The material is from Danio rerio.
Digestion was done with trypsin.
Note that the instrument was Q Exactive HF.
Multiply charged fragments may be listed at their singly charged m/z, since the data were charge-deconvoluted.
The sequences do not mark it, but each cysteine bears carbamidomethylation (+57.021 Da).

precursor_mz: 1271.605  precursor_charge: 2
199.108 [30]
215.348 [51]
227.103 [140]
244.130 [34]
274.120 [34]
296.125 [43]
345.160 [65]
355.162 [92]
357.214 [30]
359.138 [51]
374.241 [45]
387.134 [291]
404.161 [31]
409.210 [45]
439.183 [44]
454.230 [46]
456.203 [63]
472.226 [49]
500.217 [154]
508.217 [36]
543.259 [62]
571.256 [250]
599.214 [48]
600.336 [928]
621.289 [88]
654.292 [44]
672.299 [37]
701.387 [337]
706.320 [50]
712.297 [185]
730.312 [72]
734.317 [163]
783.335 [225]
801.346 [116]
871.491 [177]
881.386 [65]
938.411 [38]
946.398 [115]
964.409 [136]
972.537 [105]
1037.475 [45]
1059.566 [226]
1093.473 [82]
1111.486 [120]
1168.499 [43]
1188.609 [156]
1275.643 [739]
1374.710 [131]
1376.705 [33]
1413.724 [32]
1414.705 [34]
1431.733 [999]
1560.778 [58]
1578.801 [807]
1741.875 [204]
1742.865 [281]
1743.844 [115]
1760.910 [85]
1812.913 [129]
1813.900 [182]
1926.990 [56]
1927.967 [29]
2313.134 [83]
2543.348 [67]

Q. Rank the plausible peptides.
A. ETPECLAYFGVSESTGLTPEQVK
Reliability: 99%

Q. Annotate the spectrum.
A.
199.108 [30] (TP internal)
215.348 [51] (?)
227.103 [140] (PE internal)
244.130 [34] (GVS internal)
274.120 [34] (CL internal)
296.125 [43] (?)
345.160 [65] (CLA internal)
355.162 [92] (PEQ internal)
357.214 [30] (y3-NH3)
359.138 [51] (?)
374.241 [45] (y3)
387.134 [291] (PEC internal)
404.161 [31] (?)
409.210 [45] (?)
439.183 [44] (b4-H2O)
454.230 [46] (PEQV internal)
456.203 [63] (?)
472.226 [49] (?)
500.217 [154] (PECL internal)
508.217 [36] (?)
543.259 [62] (?)
571.256 [250] (PECLA internal)
599.214 [48] (b5-H2O)
600.336 [928] (y5)
621.289 [88] (?)
654.292 [44] (?)
672.299 [37] (?)
701.387 [337] (y6)
706.320 [50] (?)
712.297 [185] (b6-H2O)
730.312 [72] (b6)
734.317 [163] (PECLAY internal)
783.335 [225] (b7-H2O)
801.346 [116] (b7)
871.491 [177] (y8)
881.386 [65] (?)
938.411 [38] (?)
946.398 [115] (b8-H2O)
964.409 [136] (b8)
972.537 [105] (y9)
1037.475 [45] (?)
1059.566 [226] (y10)
1093.473 [82] (b9-H2O)
1111.486 [120] (b9)
1168.499 [43] (b10)
1188.609 [156] (y11)
1275.643 [739] (y12)
1374.710 [131] (y13)
1376.705 [33] (?)
1413.724 [32] (y14-H2O)
1414.705 [34] (y14-NH3)
1431.733 [999] (y14)
1560.778 [58] (y15-H2O)
1578.801 [807] (y15)
1741.875 [204] (y16)
1742.865 [281] (y16 iso1)
1743.844 [115] (?)
1760.910 [85] (?)
1812.913 [129] (y17)
1813.900 [182] (?)
1926.990 [56] (?)
1927.967 [29] (?)
2313.134 [83] (?)
2543.348 [67] (?)